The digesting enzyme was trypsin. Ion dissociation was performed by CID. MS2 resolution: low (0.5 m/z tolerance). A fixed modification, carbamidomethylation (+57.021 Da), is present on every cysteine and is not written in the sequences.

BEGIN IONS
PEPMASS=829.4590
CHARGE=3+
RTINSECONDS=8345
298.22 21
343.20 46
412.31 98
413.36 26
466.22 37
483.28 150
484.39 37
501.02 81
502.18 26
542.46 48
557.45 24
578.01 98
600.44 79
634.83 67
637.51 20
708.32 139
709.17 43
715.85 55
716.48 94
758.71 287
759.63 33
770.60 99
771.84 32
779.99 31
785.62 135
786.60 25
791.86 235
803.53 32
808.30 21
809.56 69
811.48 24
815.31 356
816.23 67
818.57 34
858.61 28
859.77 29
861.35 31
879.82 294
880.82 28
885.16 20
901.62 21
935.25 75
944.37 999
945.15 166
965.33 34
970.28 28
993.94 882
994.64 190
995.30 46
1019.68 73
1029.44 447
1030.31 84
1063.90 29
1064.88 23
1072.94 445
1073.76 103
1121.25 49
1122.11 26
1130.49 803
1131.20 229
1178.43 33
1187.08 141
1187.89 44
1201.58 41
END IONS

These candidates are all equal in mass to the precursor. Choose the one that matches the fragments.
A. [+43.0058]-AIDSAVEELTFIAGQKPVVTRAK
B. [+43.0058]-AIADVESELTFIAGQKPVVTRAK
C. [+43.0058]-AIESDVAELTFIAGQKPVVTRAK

Option: A; peptide: [+43.0058]-AIDSAVEELTFIAGQKPVVTRAK. The counts of b and y ions that match are 18 for A, 12 for B and 12 for C.

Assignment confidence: 85%
Peak assignments: [(343.20, "b3"), (412.31, "b4-H2O"), (413.36, "b4-H2O M+1"), (483.28, "b5-H2O"), (484.39, "b5-H2O M+1"), (557.45, "y5-NH3"), (578.01, "y11++"), (600.44, "b6"), (708.32, "y13++"), (758.71, "y14++"), (770.60, "y7"), (791.86, "y22+++"), (815.31, "y15++"), (858.61, "b8"), (879.82, "y16++"), (944.37, "y17++"), (993.94, "y18++"), (1029.44, "y19++"), (1072.94, "y20++"), (1130.49, "y21++"), (1187.08, "y22++")]